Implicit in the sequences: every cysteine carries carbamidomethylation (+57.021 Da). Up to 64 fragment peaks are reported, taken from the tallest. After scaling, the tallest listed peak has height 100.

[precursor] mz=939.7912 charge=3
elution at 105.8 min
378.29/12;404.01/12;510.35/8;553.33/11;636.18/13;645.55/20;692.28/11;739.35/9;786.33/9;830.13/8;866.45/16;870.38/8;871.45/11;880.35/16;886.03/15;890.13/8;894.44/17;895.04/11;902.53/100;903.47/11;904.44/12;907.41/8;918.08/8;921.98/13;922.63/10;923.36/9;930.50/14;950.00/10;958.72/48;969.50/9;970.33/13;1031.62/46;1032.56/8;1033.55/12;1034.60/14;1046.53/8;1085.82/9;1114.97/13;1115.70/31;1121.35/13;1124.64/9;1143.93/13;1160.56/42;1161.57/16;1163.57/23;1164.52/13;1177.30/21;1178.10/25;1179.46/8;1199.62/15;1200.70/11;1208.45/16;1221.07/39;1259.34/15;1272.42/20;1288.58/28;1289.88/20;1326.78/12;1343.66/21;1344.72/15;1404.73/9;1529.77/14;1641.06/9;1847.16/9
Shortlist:
1. STITSVYQNSVYSVQEEPLNLSCAK (very strong)
Modifications: only the fixed ones; Formula: C121H193N31O44S; Calculated mass: 2816.3538 Da; Precursor error: -0.7 ppm; Explained intensity: 49%; Bond coverage: 12 of 24; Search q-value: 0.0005; Precursor neutral mass: 2816.352 Da; Residues the ladder does not order: S1-T4, S5-V6, N9-Y12, S13-V14, P18-L19, N20-L21, C23-K25
Marked peaks: y(3)+ at 378.29, y(6)+ at 692.28, y(8)+ at 902.53, y(9)+ at 1031.62, y(10)+ at 1160.56, y(11)+ at 1288.58, y(17)++ at 969.50, y(18)++ at 1033.55, y(19)++ at 1114.97, y(21)++ at 1208.45, b(8)+ at 880.35, b(12)+ at 1343.66, b(14)+ at 1529.77, b(17)++ at 958.72, b(21)++ at 1177.30, b(22)++ at 1221.07, b(11)-NH3+ at 1163.57, y(8)+ iso1 at 903.47, y(9)+ iso1 at 1032.56, y(10)+ iso1 at 1161.57, b(12)+ iso1 at 1344.72

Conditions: The sample originates from Homo sapiens. Recorded for this sample: strain: CAL-51; material: cell lysate immunoprecipitate; health: breast carcinoma; treatment: control IgG; extract: SDS-PAGE gel band above 170 kDa. The protein sample was treated with trypsin for digestion. Acquired on LTQ Orbitrap Elite. Fragment masses are of low resolution, good to about 0.5 m/z.